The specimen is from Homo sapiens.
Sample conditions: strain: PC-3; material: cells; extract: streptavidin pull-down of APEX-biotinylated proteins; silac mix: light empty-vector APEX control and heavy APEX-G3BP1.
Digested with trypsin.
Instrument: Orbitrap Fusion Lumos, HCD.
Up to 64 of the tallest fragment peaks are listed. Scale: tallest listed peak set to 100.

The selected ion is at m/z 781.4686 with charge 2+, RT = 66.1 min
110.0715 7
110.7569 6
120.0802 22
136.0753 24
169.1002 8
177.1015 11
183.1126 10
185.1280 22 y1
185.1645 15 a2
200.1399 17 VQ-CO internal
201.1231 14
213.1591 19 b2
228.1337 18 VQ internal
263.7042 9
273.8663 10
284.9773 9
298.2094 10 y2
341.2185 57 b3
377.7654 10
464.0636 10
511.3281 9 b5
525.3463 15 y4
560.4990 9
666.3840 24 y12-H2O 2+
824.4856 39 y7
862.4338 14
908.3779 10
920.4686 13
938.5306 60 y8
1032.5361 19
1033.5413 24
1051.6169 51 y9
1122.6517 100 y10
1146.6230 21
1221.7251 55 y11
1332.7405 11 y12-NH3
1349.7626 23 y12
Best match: IVQVALNGLENILR(+10) - high, 99%
Modifications: a heavy SILAC label on R14; Chemical formula: C63[13C]6H122N16[15N]4O20; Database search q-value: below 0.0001; Precursor neutral mass: 1560.923 Da